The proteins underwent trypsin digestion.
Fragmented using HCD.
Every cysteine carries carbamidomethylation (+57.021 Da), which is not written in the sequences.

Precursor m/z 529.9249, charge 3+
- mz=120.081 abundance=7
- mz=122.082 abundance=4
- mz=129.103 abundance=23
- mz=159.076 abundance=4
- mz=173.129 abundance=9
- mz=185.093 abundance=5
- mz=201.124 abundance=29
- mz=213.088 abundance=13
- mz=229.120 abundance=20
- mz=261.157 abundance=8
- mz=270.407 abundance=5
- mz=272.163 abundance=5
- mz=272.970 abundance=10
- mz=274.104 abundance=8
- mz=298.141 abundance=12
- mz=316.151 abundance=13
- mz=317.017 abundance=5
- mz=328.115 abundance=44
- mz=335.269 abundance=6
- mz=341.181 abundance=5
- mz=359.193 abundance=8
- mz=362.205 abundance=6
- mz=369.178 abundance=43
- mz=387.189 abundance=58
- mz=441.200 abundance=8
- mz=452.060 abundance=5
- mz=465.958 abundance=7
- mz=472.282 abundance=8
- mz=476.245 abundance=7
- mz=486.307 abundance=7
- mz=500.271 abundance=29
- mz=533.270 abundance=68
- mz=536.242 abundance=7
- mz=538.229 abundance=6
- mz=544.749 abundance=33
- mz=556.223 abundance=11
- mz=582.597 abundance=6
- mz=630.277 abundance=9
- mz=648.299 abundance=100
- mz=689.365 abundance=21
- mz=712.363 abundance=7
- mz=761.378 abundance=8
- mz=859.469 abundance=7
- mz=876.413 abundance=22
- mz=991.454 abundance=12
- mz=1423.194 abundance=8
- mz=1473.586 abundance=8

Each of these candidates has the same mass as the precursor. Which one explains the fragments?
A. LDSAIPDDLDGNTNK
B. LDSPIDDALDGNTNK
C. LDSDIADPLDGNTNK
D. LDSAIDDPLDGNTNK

Answer A: LDSAIPDDLDGNTNK. b and y ions matched: 13 for A, 8 for B, 8 for C and 11 for D.

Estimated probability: 99%
Fragment matches: 129.103 -> y1-H2O+, 159.076 -> internal SA, 185.093 -> internal PD-CO, 201.124 -> a2+, 213.088 -> internal PD, 229.120 -> b2+, 261.157 -> y2+, 272.163 -> internal SAI, 274.104 -> internal DSA, 298.141 -> b3-H2O+, 316.151 -> b3+, 328.115 -> internal PDD, 359.193 -> a4+, 362.205 -> y3+, 369.178 -> b4-H2O+, 387.189 -> b4+, 441.200 -> internal IPDD, 472.282 -> a5+, 476.245 -> y4+, 500.271 -> b5+, 533.270 -> y5+, 536.242 -> y10-NH3++, 544.749 -> y10++, 648.299 -> y6+, 712.363 -> b7+, 761.378 -> y7+, 876.413 -> y8+